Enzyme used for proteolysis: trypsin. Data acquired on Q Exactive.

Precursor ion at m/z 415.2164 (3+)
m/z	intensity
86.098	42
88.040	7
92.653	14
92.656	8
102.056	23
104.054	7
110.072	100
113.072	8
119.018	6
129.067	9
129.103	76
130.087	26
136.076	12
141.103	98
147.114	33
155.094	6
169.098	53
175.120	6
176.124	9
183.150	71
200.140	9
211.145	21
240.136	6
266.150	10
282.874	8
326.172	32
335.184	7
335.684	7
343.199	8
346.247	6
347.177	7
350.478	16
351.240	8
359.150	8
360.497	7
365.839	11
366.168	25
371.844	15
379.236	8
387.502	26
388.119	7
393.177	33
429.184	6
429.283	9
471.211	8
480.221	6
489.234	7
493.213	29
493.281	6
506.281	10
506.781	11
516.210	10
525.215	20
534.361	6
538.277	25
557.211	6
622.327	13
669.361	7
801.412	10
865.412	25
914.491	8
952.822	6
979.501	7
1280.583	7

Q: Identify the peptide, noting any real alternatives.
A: PAPIDQEM(ox)AKK
Match probability: 0.99

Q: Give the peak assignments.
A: 147.114 y1+ +K, 346.247 y3+ +AK, 493.281 y4+ +M(ox), 865.412 y7+ +DQE, 538.277 y9++ +PI, 169.098 b2+ +PA, 266.150 b3+ +P, 379.236 b4+ +I, 622.327 b6+ +DQ, 129.103 y1-H2O+, 130.087 y1-NH3+, 429.283 y4-CH4SO+, 801.412 y7-CH4SO+, 506.281 y9-CH4SO++, 141.103 a2+, 351.240 a4+, 326.172 internal-PID, 347.177 internal-M(ox)AK, 86.098 immonium L/I, 88.040 immonium D, 102.056 immonium E, 104.054 immonium M, 506.781 y9-CH4SO++ isotope

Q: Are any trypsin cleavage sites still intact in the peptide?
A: No cut occurred after K10, so the count is 1.

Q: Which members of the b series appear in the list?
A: b2, b3, b4 and b6.